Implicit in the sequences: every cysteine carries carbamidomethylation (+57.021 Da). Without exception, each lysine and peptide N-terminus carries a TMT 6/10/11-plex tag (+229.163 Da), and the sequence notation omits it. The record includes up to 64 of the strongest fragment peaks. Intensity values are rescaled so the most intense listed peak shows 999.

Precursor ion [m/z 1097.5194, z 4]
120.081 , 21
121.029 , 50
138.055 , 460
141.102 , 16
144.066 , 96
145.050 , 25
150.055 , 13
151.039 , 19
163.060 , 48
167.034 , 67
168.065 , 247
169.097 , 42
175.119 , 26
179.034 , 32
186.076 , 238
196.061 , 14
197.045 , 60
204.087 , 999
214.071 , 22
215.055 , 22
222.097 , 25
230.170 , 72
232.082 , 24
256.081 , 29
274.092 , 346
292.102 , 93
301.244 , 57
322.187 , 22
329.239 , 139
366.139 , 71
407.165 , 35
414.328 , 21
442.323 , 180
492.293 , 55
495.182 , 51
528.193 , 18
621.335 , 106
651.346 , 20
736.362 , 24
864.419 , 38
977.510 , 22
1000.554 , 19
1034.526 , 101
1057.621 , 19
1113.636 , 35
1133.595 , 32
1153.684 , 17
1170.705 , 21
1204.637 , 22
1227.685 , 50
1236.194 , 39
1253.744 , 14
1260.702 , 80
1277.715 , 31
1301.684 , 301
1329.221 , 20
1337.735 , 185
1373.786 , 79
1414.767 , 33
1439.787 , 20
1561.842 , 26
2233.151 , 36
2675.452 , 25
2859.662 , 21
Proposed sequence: VLPN(HexNAc4Hex5NeuAc1)GSLFLPAVGIQDEGIFR via the M+2 peak (0.90)
Modifications: an N-glycan of composition HexNAc4Hex5NeuAc1 on N4
Calculated monoisotopic mass: 4384.0557 Da
Share of listed intensity explained: 81%
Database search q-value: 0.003
Protein match: Advanced glycosylation end product-specific receptor (AGER, Q15109)
Location: 78-98
Observed mass: 4386.048 Da (M+2 peak)
Residues whose order the peaks leave open: P3-L7, G18-I19
What each peak is:
120.081 , 21 [immonium F]
121.029 , 50 [?]
138.055 , 460 [HexNAc fragment oxonium]
141.102 , 16 [internal PA-CO]
144.066 , 96 [HexNAc fragment oxonium]
145.050 , 25 [?]
150.055 , 13 [?]
151.039 , 19 [?]
163.060 , 48 [?]
167.034 , 67 [?]
168.065 , 247 [HexNAc-2H2O oxonium]
169.097 , 42 [internal PA]
175.119 , 26 [y1+]
179.034 , 32 [?]
186.076 , 238 [HexNAc-H2O oxonium]
196.061 , 14 [?]
197.045 , 60 [?]
204.087 , 999 [HexNAc oxonium]
214.071 , 22 [?]
215.055 , 22 [?]
222.097 , 25 [?]
230.170 , 72 [cleaved tag]
232.082 , 24 [?]
256.081 , 29 [?]
274.092 , 346 [NeuAc-H2O oxonium]
292.102 , 93 [NeuAc oxonium]
301.244 , 57 [a1+]
322.187 , 22 [y2+]
329.239 , 139 [b1+]
366.139 , 71 [HexHexNAc oxonium]
407.165 , 35 [?]
414.328 , 21 [a2+]
442.323 , 180 [b2+]
492.293 , 55 [y4+]
495.182 , 51 [?]
528.193 , 18 [Hex2HexNAc oxonium]
621.335 , 106 [y5+]
651.346 , 20 [y12++]
736.362 , 24 [y6+]
864.419 , 38 [y7+]
977.510 , 22 [y8+]
1000.554 , 19 [?]
1034.526 , 101 [y9+]
1057.621 , 19 [b8+]
1113.636 , 35 [?]
1133.595 , 32 [y10+]
1153.684 , 17 [b9-NH3+]
1170.705 , 21 [b9+]
1204.637 , 22 [y11+]
1227.685 , 50 [?]
1236.194 , 39 [Y0++]
1253.744 , 14 [?]
1260.702 , 80 [?]
1277.715 , 31 [?]
1301.684 , 301 [y12+]
1329.221 , 20 [?]
1337.735 , 185 [Y1++]
1373.786 , 79 [?]
1414.767 , 33 [y13+]
1439.787 , 20 [?]
1561.842 , 26 [y14+]
2233.151 , 36 [?]
2675.452 , 25 [?]
2859.662 , 21 [?]

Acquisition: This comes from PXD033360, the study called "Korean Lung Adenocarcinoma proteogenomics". The material is from Homo sapiens. Sample conditions: material: lung tissue; clinical group: never-smoker lung adenocarcinoma without EGFR or ALK alteration; extract: tryptic peptides, high-pH reversed-phase fraction, global proteome; fraction: 7. The protein sample was treated with trypsin for digestion. Instrument used: Q Exactive. Fragmentation used: HCD.